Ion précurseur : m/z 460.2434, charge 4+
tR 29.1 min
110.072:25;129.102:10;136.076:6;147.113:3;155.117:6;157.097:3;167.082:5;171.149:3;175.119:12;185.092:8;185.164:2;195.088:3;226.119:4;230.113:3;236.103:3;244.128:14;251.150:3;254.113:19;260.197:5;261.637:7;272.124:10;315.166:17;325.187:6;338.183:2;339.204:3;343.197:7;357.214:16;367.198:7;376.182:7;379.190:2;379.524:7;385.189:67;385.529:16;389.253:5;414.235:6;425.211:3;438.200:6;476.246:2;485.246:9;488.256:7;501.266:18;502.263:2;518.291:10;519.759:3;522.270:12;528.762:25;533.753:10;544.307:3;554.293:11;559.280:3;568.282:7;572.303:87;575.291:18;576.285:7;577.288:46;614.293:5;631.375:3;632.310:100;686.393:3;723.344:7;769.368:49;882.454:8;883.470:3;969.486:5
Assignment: KN(+0.98)VSAAIPSSIHGSANQR
Match confidence: very high, 99%
Chemical formula: C76H128N26O27; Theoretical neutral mass: 1836.9442 Da; Explained intensity: 77%; Protein: V-set and transmembrane domain-containing protein 2A (VSTM2A, Q8TAG5); Protein positions: 174-191; Residues the ladder does not order: K1-N2, S4-A5, A15-Q17
Fragment ions: 110.072 (H immonium); 157.097 (internal PS-CO); 167.082 (internal PS-H2O); 175.119 (y1); 185.092 (internal PS); 195.088 (internal HG); 226.119 (b2-H2O); 230.113 (internal SAA); 244.128 (b2); 251.150 (internal IH); 254.113 (internal PSS-H2O); 272.124 (internal PSS); 325.187 (b3-H2O); 338.183 (internal SIH); 343.197 (b3); 376.182 (y7-H2O++); 385.189 (y7++); 425.211 (internal SSIH); 485.246 (y9++); 488.256 (y4); 501.266 (b5); 519.759 (y10-H2O++); 522.270 (internal PSSIH); 528.762 (y10++); 544.307 (a6); 554.293 (b6-H2O); 568.282 (y11-H2O++); 572.303 (b6); 575.291 (y5); 577.288 (y11++); 632.310 (y6); 769.368 (y7); 882.454 (y8); 969.486 (y9)

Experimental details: This sample is of Homo sapiens origin. Proteolysis: trypsin. Fragmentation technique: HCD.